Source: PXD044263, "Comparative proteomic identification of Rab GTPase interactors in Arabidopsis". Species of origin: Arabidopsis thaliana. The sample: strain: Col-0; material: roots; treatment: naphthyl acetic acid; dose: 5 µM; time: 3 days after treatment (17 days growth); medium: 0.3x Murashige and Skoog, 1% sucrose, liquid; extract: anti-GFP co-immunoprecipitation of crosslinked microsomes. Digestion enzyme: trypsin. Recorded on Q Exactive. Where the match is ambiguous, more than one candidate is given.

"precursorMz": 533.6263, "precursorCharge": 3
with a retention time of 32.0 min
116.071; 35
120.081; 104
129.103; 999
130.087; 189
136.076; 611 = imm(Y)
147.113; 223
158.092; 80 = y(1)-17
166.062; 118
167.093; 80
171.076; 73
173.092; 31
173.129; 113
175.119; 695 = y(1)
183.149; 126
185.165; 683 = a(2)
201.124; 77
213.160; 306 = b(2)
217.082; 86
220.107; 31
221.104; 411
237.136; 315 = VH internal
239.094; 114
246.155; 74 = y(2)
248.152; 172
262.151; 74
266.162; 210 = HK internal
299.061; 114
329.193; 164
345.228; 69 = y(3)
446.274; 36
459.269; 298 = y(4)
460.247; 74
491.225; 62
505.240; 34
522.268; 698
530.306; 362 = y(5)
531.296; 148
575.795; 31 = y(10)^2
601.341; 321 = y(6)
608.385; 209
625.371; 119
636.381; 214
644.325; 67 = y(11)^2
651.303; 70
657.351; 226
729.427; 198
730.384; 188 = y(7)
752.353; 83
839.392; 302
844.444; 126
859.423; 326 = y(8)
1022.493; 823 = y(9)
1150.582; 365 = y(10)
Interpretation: VLVHKYEEAANVAR (confidence 99%)
Modified residues: none
Elemental formula: C71H115N21O21
Precursor error: -0.4 ppm
Bonds covered: 12 of 13
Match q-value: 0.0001
Order not fixed by the main ion series: V1-L2